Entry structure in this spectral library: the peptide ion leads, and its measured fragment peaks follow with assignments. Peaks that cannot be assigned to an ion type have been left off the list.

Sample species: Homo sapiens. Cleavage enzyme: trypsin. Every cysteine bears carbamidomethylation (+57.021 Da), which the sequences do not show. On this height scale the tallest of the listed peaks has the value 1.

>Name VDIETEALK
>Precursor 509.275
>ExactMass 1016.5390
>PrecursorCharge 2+
215.100, int 0.04 = b2
243.132, int 0.06 = internal IE
260.194, int 0.16 = y2
314.172, int 0.05 = internal EAL
331.232, int 0.29 = y3
402.225, int 0.06 = y7^2
415.214, int 0.13 = internal TEAL
431.179, int 0.29 = internal ETEA
460.281, int 0.06 = y4
543.318, int 0.04 = y5-18
561.323, int 0.85 = y5
672.352, int 0.27 = y6-18
690.366, int 0.97 = y6
803.451, int 1.00 = y7
900.469, int 0.14 = y8-18
918.474, int 0.95 = y8
Assignment confidence: 99%

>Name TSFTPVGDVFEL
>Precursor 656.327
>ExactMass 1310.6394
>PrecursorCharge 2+
243.132, int 0.54 = y2-18
318.144, int 0.32 = b3-18
336.153, int 0.22 = b3
390.200, int 0.41 = y3-18
408.211, int 0.37 = y3
419.190, int 0.66 = b4-18
437.204, int 1.00 = b4
468.241, int 0.50 = internal PVGDV
516.242, int 0.40 = b5-18
615.305, int 0.42 = b6-18
690.344, int 0.23 = b7
787.363, int 0.22 = b8-18
805.375, int 0.55 = b8
875.448, int 0.36 = y8
886.431, int 0.64 = b9-18
904.442, int 0.73 = b9
1033.497, int 0.23 = b10-18
1051.510, int 0.77 = b10
1180.544, int 1.00 = b11
Assignment confidence: 99%